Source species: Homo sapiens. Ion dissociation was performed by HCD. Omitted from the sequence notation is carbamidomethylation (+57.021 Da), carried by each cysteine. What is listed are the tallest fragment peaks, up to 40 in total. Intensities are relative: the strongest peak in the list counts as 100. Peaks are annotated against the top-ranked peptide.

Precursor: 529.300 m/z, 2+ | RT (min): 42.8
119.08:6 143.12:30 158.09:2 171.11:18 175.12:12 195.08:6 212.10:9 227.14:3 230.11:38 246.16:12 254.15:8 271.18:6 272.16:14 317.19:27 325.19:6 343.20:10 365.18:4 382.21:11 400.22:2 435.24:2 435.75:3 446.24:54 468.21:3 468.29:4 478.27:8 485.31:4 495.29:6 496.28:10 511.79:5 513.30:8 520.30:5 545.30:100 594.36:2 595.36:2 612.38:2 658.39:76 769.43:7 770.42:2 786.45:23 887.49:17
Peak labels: 175.12 = y1 | 246.16 = y2 | 317.19 = y3 | 446.24 = y4 | 545.30 = y5 | 658.39 = y6 | 786.45 = y7 | 887.49 = y8 | 171.11 = b2 | 272.16 = b3 | 400.22 = b4 | 513.30 = b5 | 612.38 = b6 | 158.09 = y1-NH3 | 435.24 = y8-H2O++ | 254.15 = b3-H2O | 382.21 = b4-H2O | 495.29 = b5-H2O | 496.28 = b5-NH3 | 594.36 = b6-H2O | 143.12 = a2 | 485.31 = a5 | 520.30 = precursor-H2O++ | 212.10 = internal TQ-H2O | 230.11 = internal TQ | 325.19 = internal LTQ-H2O | 343.20 = internal LTQ
Possible peptides:
#1 GLTQLVEAAR, 0.90
Modifications: none | Formula: C45H80N14O15 | Bond coverage: 8 of 9 | Taxon: Homo sapiens | Precursor neutral mass: 1056.585 Da